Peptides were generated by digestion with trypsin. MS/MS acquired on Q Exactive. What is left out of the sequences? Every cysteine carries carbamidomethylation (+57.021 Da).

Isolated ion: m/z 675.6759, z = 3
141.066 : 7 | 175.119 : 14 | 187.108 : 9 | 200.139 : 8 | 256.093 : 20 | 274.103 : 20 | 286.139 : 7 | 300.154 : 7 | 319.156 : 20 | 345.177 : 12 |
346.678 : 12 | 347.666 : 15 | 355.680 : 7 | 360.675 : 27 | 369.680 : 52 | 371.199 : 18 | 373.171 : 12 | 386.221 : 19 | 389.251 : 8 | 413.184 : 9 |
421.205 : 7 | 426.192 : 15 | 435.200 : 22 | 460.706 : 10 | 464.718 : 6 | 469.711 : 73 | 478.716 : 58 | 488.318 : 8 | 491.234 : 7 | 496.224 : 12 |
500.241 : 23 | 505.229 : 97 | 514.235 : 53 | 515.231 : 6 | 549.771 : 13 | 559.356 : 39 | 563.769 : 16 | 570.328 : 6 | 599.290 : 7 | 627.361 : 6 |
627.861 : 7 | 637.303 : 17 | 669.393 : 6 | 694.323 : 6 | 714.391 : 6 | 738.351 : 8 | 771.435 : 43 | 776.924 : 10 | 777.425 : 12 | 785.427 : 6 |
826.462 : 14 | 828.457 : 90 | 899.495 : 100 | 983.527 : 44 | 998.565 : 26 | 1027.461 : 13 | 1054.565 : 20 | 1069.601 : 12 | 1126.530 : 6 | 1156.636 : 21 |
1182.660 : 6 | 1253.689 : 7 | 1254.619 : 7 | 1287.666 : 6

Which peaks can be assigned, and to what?
y9 899.495; b9-H2O²⁺ 505.229; y8 828.457; b8-H2O²⁺ 469.711; b8²⁺ 478.716; b9²⁺ 514.235; b6²⁺ 369.680; y7 771.435; y5 559.356; b6-H2O²⁺ 360.675; y10 998.565; b4 500.241; b7²⁺ 435.200; y12 1156.636; b5²⁺ 319.156; y7²⁺ 386.221; b5 637.303; b10²⁺ 563.769; b7-H2O²⁺ 426.192; y1 175.119; b9 1027.461; y11 1069.601; y4 488.318; b6 738.351; y3 389.251; internal DAV 286.139; b11²⁺ 599.290; y13 1287.666; b10 1126.530

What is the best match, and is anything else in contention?
RVDEHTMSAVAGPDAVTLR 0.99
Further peaks fit a co-eluting peptide: GTDVVDAIAKAPTAAQDRPK, charge 3, m/z 675.36; its peaks: b3 274.103; b4 373.171; y6 714.391; y7 785.427; y9 983.527; y10 1054.565; y11 1182.660; y12 1253.689